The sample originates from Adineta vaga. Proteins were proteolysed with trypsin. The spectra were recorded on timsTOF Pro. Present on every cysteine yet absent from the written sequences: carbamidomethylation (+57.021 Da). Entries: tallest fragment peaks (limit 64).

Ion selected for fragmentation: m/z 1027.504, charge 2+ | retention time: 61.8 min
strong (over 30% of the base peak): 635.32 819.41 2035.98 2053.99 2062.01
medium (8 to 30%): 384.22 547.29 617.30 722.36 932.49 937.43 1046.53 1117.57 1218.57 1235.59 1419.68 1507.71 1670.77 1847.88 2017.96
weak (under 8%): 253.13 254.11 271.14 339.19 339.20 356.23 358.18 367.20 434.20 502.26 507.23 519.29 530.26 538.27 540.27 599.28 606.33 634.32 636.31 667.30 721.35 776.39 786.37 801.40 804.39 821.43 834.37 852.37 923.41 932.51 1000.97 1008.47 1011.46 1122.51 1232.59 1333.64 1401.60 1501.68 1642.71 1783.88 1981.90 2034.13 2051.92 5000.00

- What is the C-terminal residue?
  Lysine (K)

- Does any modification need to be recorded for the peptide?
  No.

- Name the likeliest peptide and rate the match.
  1. QAAIYSATDSNLPSPPYMK, 0.99

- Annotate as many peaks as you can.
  [(538.27, "y4"), (635.32, "y5"), (722.36, "y6"), (819.41, "y7"), (932.49, "y8"), (1046.53, "y9"), (1507.71, "y14"), (1670.77, "y15"), (1783.88, "y16"), (271.14, "b3"), (384.22, "b4"), (547.29, "b5"), (634.32, "b6"), (1008.47, "b10"), (1122.51, "b11"), (1235.59, "b12"), (1419.68, "b14"), (801.40, "y7-H2O"), (253.13, "b3-H2O"), (254.11, "b3-NH3"), (367.20, "b4-NH3"), (530.26, "b5-NH3"), (617.30, "b6-NH3"), (1218.57, "b12-NH3"), (356.23, "a4"), (519.29, "a5"), (606.33, "a6"), (2053.99, "p"), (358.18, "PPY internal")]

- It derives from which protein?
  Sialate O-acetylesterase domain-containing protein (BJG266_LOCUS21053, A0A815GIG4, Adineta steineri), residues 495 to 513; it is shared, with other genes numbering 4.